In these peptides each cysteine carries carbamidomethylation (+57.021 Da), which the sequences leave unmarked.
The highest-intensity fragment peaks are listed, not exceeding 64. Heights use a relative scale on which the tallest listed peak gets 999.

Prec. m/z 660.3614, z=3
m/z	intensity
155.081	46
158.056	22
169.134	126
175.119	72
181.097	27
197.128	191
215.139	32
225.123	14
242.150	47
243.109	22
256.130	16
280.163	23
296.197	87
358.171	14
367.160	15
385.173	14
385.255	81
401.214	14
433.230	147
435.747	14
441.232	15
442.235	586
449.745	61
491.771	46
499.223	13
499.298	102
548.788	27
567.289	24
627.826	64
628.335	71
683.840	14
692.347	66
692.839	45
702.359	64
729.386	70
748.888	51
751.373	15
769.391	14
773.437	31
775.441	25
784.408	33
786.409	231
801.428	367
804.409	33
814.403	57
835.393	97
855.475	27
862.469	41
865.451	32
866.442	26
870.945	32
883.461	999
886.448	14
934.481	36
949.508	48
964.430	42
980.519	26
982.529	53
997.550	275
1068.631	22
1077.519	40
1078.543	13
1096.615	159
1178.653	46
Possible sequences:
- KMAINSGVPVVPGTENPIR, probability 0.99
Modifications: none
Molecular formula: C86H147N25O26S
Calculated monoisotopic mass: 1978.0670 Da
Observed mass: 1978.062 Da
Residues whose order the peaks leave open: K1-G7, P17-I18
Assigned peaks:
| m/z | ion |
|---|---|
| 883.461 | y8 |
| 442.235 | y8++ |
| 801.428 | b8 |
| 997.550 | b10 |
| 786.409 | y7 |
| 197.128 | internal VP |
| 1096.615 | b11 |
| 433.230 | y8-H2O++ |
| 169.134 | internal VP-CO |
| 499.298 | y4 |
| 296.197 | internal VPV |
| 385.255 | y3 |
| 175.119 | y1 |
| 628.335 | y5 |
| 729.386 | y6 |
| 702.359 | b7 |
| 449.745 | b9++ |
| 982.529 | y9 |
| 491.771 | y9++ |
| 155.081 | internal PG |
| 1178.653 | y11 |
| 784.408 | b8-NH3 |
| 865.451 | y8-H2O |
| 773.437 | a8 |
| 980.519 | b10-NH3 |
| 866.442 | y8-NH3 |
| 256.130 | internal PGT |
| 441.232 | b9-NH3++ |
| 358.171 | internal NSGV |
| 385.173 | internal PGTE |
| 401.214 | b8++ |

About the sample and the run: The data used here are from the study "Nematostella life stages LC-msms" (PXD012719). The sample derives from Nematostella vectensis. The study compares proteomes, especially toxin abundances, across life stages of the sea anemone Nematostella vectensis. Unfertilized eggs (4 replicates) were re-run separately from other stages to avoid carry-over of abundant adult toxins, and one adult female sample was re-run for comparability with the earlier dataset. The peptides result from digestion with trypsin. The mass spectrometer used was Q Exactive, with HCD as the fragmentation method.